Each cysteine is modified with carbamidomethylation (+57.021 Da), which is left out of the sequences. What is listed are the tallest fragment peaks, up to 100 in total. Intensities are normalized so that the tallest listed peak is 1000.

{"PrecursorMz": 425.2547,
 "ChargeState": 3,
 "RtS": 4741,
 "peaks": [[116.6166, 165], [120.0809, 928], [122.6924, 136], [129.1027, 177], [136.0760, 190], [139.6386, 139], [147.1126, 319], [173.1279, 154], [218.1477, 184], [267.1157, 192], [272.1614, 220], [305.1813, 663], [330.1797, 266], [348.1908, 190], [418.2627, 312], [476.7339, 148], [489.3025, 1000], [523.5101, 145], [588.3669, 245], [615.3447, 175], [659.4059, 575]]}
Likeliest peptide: FSLAPVAVALSAK
How sure: secure, 99%
Other contenders: none close
Elemental formula: C60H100N14O16
Calculated mass: 1272.7442 Da
Error: -1.5 ppm
Share of listed intensity explained: 81%
Cleavages seen: 8 of 12
Fragment annotation:
y1: 147.11
y2: 218.15
y3: 305.18
y4: 418.26
y5: 489.30
y6: 588.37
y7: 659.41
b3: 348.19
b6: 615.34
y1-H2O: 129.10
b3-H2O: 330.18
int SLA: 272.16
Imm-F: 120.08

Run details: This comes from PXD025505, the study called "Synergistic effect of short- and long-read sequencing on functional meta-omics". Peptides were produced with trypsin as the protease. Which instrument? Q Exactive HF.